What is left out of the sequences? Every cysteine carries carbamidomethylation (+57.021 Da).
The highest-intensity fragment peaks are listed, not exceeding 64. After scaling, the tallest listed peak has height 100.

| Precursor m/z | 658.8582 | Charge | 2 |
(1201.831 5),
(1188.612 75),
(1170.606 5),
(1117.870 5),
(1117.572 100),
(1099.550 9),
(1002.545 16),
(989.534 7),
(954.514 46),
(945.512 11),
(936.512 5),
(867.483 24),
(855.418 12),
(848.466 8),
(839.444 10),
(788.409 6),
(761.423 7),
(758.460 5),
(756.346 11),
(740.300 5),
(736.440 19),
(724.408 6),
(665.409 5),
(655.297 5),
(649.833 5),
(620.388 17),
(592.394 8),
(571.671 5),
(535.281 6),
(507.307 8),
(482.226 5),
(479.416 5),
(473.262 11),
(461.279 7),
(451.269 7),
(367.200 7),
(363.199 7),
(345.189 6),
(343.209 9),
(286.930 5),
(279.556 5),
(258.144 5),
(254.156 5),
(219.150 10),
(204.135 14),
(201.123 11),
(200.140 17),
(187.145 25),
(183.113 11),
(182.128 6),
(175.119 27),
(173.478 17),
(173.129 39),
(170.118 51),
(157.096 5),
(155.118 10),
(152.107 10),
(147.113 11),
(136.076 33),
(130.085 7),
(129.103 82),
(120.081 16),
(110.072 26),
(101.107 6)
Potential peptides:
  KAYSMAK(hib)YLR (prob. 90%)
PTMs: hydroxyisobutyrylation on K7
Error: +4.6 ppm
Share of listed intensity explained: 42%
Organism: Mus musculus
Neutral mass: 1315.702 Da
Peak identities:
a1: 101.107
imm. Y: 136.076
y1: 175.119
b2-H2O: 182.128
b2-NH3: 183.113
b2: 200.140
b3-H2O: 345.189
b3: 363.199
y3: 451.269
y4: 665.409
y5: 736.440
y6: 867.483
y7-H2O: 936.512
y7: 954.514
y8-H2O: 1099.550
y8: 1117.572
y9-H2O: 1170.606
y9: 1188.612

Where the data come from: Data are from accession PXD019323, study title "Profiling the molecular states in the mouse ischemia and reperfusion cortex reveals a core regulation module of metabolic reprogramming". Organism of origin: Mus musculus. Cleavage enzyme: trypsin. Instrument and fragmentation method: Q Exactive Plus, HCD.